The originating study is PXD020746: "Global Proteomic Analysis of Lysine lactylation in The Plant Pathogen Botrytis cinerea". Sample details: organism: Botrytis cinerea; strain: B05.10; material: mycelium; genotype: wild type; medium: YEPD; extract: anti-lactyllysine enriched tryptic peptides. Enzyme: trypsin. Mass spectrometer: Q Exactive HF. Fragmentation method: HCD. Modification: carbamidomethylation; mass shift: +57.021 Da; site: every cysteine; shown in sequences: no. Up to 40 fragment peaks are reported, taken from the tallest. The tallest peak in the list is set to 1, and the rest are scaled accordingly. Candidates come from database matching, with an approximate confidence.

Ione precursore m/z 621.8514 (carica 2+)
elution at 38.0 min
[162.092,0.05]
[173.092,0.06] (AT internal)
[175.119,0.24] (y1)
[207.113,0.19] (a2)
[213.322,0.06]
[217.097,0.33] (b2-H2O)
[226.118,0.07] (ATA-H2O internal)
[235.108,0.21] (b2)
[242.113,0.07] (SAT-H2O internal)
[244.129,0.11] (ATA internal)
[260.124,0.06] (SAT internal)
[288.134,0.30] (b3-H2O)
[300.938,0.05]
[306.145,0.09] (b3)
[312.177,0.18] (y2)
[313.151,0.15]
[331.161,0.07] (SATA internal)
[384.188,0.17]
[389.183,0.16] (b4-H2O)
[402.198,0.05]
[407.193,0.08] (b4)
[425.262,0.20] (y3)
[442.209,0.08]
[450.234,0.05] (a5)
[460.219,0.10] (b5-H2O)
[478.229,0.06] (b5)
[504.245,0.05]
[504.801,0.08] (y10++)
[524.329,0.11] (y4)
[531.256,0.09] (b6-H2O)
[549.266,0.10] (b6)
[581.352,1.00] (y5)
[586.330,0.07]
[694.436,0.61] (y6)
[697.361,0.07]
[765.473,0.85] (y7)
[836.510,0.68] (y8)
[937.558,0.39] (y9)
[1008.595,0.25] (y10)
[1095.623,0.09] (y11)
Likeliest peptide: FSATAALGVIHR
Conf.: very high
Monoisotopic mass: 1241.6881 Da
Explained intensity: 90%
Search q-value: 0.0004
Order not shown by the fragments: none